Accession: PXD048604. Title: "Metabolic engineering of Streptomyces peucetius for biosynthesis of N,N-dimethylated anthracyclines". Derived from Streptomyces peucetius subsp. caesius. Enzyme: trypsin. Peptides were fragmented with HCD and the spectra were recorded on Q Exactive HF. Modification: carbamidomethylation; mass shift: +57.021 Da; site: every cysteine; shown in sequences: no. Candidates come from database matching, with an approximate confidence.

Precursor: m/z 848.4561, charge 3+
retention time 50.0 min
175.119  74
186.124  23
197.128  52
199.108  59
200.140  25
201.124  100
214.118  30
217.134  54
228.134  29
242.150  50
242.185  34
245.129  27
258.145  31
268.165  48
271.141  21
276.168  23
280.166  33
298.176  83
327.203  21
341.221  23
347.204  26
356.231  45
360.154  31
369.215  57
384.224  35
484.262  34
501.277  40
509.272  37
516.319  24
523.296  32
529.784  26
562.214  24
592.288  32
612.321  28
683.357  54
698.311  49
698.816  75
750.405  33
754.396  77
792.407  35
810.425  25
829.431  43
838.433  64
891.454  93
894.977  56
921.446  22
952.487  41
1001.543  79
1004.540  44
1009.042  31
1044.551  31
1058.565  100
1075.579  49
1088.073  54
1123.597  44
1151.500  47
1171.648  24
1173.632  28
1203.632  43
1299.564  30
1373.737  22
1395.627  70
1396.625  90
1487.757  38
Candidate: TPVASALDLGTGSGIQALHAAQHATR, probability 0.90
Precursor mass error: +8.4 ppm | Intensity explained: 53% | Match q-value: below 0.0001 | Stretches of unproven order: T1-P2, G10-S13, G14-I15
Peak identities:
y8: 891.454
b3: 298.176
y7: 754.396
y1: 175.119
y17^2+: 838.433
b2: 199.108
b4: 369.215
y18^2+: 894.977
y6: 683.357
y22^2+: 1088.073
internal PV: 197.128
internal IQ: 242.150
y10: 1075.579
internal PVA: 268.165
y9: 1004.540
y23^2+: 1123.597
y17-H2O^2+: 829.431
y11: 1203.632
y19^2+: 952.487
b6-H2O: 509.272
y4: 484.262
b3-H2O: 280.166
y15-H2O^2+: 750.405
internal VAS: 258.145
y20^2+: 1009.042
y21^2+: 1044.551
y5: 612.321
y3: 347.204
y10-NH3^2+: 529.784
a4: 341.221
y2: 276.168
y13: 1373.737
internal AAQ: 271.141
Probable second peptide in the scan: SLVPFDDETVCASVR (2+), giving b2 201.124, y5 592.288, y7 792.407, y8 921.446, y10 1151.500, y12 1395.627